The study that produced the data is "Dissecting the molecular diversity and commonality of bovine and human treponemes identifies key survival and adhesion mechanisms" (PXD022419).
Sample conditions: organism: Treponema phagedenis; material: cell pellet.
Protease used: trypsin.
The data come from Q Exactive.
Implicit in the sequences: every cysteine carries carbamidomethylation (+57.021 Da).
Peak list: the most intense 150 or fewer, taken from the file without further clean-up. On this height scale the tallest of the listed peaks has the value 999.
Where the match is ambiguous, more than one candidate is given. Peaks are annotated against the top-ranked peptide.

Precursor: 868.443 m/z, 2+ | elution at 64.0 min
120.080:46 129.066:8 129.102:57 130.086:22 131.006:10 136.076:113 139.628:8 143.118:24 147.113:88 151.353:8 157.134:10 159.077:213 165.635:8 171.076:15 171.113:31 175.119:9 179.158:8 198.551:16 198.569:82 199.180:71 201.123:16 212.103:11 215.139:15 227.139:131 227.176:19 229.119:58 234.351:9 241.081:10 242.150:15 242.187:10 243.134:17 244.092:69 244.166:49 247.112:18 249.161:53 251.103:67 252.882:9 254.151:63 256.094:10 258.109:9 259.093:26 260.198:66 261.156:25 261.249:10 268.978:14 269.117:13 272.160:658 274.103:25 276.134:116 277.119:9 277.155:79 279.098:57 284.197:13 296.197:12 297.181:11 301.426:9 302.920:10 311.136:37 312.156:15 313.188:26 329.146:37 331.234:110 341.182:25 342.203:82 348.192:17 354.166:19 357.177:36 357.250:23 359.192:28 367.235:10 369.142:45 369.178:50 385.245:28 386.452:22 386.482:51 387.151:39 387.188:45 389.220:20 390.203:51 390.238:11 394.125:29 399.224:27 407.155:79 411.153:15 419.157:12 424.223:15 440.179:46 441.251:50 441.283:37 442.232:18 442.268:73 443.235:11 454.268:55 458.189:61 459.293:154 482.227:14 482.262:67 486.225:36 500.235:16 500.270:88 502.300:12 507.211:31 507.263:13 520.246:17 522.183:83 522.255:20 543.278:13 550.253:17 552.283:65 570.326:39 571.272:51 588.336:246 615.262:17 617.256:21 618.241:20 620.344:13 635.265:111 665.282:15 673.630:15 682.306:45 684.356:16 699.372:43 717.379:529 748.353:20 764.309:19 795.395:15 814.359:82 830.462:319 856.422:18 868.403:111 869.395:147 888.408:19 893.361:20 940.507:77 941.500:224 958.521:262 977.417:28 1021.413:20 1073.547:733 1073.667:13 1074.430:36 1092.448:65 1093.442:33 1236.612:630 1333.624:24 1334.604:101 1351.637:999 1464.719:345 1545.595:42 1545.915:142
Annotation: y1 at 147.113, y2 at 260.198, y3 at 331.234, y4 at 459.293, y5 at 588.336, y6 at 717.379, y7 at 830.462, y8 at 958.521, y9 at 1073.547, y10 at 1236.612, y11 at 1351.637, y12 at 1464.719, b2 at 159.077, b3 at 272.160, b4 at 385.245, b5 at 500.270, y1-H2O at 129.102, y1-NH3 at 130.086, y2-H2O at 242.187, y4-H2O at 441.283, y4-NH3 at 442.268, y5-H2O at 570.326, y6-H2O at 699.372, y8-H2O at 940.507, y8-NH3 at 941.500, y11-H2O at 1333.624, y11-NH3 at 1334.604, b3-H2O at 254.151, b4-H2O at 367.235, b5-H2O at 482.262, b8-H2O at 888.408, a3 at 244.166, a4 at 357.250, internal GL-CO at 143.118, internal GL at 171.113, internal LL-CO at 199.180, internal LD-CO at 201.123, internal IE-CO at 215.139, internal LL at 227.176, internal LD at 229.119, internal EE-H2O at 241.081, internal QI at 242.150, internal IE at 243.134, internal DQ at 244.092, internal DY-CO at 251.103, internal EQ at 258.109, internal EE at 259.093, internal DY at 279.098, internal GLL at 284.197, internal EQA-H2O at 311.136, internal QAL at 313.188, internal EQA at 329.146, internal LLD at 342.203, internal DQI at 357.177, internal EEQ-H2O at 369.142, internal EEQ at 387.151, internal DYD at 394.125, internal GLLD at 399.224, internal YDQ at 407.155, internal EQAL at 442.232, internal EEQA at 458.189, internal QIEE at 500.235, internal LDYD at 507.211, internal DYDQ at 522.183, imm. Y at 136.076
Best match: TGLLDYDQIEEQALK 99%
Elemental formula: C76H122N18O28
Explained intensity: 74%
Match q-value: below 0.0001
Precursor neutral mass: 1734.871 Da
Order taken from the database: T1-G2